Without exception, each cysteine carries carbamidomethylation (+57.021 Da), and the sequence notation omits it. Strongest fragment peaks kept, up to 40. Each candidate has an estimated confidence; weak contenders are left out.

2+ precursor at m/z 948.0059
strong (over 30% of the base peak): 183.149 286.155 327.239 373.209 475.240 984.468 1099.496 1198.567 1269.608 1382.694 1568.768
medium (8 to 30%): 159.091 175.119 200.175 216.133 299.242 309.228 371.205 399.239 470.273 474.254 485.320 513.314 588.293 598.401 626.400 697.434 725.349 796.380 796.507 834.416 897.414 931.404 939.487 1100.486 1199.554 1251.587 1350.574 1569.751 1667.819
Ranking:
#1 KVVWLAVDSTAHNTPEK, probability 99%
PTMs: none
Elemental formula: C85H135N23O26
Precursor mass error: +1.3 ppm
Matched intensity: 77%
Bonds covered: 12 of 16
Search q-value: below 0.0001
Order taken from the database: K1-V2, S9-T10, P15-K17
Peak identities: 159.091 imm. W, 200.175 a2, 286.155 internal VW, 299.242 a3, 309.228 b3-H2O, 327.239 b3, 371.205 internal WLA, 373.209 y3, 399.239 internal VWL, 470.273 internal VWLA, 474.254 y4, 485.320 a4, 513.314 b4, 588.293 y5, 598.401 a5, 626.400 b5, 697.434 b6, 725.349 y6, 796.380 y7, 796.507 b7, 834.416 y15²⁺, 939.487 precursor-NH3²⁺, 984.468 y9, 1099.496 y10, 1198.567 y11, 1251.587 y12-H2O, 1269.608 y12, 1382.694 y13, 1568.768 y14, 1667.819 y15

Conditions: Species sampled: Myxococcus xanthus DK 1622. Experimental condition: strain: DK1622 derivative. The protease used was trypsin. Data were collected on Q Exactive.